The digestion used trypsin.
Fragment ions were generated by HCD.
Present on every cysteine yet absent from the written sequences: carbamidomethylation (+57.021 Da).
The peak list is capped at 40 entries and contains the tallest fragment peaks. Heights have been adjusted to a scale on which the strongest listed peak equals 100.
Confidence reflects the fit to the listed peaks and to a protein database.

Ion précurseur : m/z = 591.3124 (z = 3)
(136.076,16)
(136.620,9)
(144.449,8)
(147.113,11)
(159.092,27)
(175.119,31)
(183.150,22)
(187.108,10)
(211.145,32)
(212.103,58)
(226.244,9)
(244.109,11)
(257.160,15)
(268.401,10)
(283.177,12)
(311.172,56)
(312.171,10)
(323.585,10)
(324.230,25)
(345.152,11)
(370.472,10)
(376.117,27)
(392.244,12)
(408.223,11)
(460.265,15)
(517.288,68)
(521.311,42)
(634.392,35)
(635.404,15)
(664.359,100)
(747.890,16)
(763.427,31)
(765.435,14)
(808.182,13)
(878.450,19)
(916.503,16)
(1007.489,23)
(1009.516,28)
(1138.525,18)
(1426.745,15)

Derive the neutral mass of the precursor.
Neutral mass: 1770.915 Da; formula: (m/z − 1.00728) × 3.

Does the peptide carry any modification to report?
Negative.

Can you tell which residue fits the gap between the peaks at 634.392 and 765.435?
Observed difference: 131.043. Matching residue: methionine (M). Residue mass: 131.040.

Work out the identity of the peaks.
175.119 (y1); 460.265 (y3); 517.288 (y4); 664.359 (y5); 763.427 (y6); 878.450 (y7); 1007.489 (y8); 1138.525 (y9); 212.103 (b2); 311.172 (b3); 408.223 (b4); 521.311 (b5); 634.392 (b6); 765.435 (b7); 1009.516 (b9); 257.160 (y2-17); 283.177 (a3); 183.150 (PI-28 internal); 211.145 (PI internal); 244.109 (GW internal); 324.230 (PII internal); 376.117 (MED internal); 159.092 (Imm-W)

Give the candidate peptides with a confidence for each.
1) PNVPIIMEDVFGWVR - 99%

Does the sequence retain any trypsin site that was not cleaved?
None.

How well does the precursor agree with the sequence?
Calc. m/z 591.3115, error +1.5 ppm.

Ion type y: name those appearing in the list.
y1, y3, y4, y5, y6, y7, y8 and y9.

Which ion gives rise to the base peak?
The identity of the m/z 664.359 peak is y5: the last 5 residues (FGWVR), charge 1+.